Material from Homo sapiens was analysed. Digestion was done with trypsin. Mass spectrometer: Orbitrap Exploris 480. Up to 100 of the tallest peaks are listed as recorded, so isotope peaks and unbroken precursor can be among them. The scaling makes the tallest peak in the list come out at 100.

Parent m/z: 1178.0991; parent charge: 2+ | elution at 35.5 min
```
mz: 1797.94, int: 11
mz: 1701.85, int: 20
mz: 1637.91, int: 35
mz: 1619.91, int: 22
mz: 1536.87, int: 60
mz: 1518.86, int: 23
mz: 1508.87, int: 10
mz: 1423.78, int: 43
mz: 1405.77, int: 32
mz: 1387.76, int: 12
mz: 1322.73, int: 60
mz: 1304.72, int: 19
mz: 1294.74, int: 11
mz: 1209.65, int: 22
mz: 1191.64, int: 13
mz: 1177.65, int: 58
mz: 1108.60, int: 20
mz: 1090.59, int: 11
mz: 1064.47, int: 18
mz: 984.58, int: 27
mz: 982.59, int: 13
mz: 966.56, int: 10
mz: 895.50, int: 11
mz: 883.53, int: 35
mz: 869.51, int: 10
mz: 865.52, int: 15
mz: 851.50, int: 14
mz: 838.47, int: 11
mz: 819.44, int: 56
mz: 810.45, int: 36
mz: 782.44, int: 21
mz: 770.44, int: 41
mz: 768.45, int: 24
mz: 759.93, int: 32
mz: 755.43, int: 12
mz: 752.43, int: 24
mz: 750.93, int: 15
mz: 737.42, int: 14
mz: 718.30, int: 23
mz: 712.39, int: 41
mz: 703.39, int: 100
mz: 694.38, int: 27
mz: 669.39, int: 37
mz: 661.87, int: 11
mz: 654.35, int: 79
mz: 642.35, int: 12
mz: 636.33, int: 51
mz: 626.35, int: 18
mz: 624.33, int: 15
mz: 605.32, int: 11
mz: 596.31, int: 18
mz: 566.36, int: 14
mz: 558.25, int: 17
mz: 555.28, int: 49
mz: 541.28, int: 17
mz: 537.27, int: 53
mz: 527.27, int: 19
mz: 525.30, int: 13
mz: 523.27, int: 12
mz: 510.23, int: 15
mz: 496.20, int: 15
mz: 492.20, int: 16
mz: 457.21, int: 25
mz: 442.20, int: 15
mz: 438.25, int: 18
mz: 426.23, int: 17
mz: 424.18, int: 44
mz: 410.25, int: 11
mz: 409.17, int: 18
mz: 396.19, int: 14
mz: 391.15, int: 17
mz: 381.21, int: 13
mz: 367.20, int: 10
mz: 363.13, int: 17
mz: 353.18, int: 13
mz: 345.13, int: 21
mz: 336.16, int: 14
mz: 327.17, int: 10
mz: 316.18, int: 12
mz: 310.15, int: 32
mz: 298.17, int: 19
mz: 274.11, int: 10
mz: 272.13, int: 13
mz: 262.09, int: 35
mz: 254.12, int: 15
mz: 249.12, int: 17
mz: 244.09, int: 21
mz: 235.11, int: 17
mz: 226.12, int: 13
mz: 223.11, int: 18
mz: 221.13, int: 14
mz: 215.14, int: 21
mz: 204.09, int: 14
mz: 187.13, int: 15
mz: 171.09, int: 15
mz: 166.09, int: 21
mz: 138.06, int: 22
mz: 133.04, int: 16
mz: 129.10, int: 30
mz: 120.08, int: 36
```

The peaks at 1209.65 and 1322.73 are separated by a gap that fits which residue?
Delta = 113.08; match: leucine or isoleucine (L/I) (residue mass 113.08).

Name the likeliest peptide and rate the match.
ESGPALVKPTQTLTLTC[Carbamidomethyl]TFSGF (prob. 99%)

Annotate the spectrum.
immonium F 120.08
immonium C(cam) 133.04
y1 166.09
TL internal 215.14
TF-CO internal 221.13
y2 223.11
GPA internal 226.12
FS internal 235.11
TF internal 249.12
TC[Carbamidomethyl] internal 262.09
b3 274.11
TFS internal 336.16
TC[Carbamidomethyl]T internal 363.13
b5-H2O 424.18
b5 442.20
y4 457.21
b6-H2O 537.27
b6 555.28
y5 558.25
a7 626.35
b7-H2O 636.33
PTQTLT internal 642.35
b7 654.35
b13^2+ 661.87
b14-H2O^2+ 703.39
b14^2+ 712.39
b15-H2O^2+ 759.93
b8 782.44
b16-H2O^2+ 810.45
b11-H2O 1090.59
b11 1108.60
b12-H2O 1191.64
b12 1209.65
a13 1294.74
b13-H2O 1304.72
b13 1322.73
b14-H2O 1405.77
b14 1423.78
a15 1508.87
b15-H2O 1518.86
b15 1536.87
b16-H2O 1619.91
b16 1637.91
y15 1701.85
b17 1797.94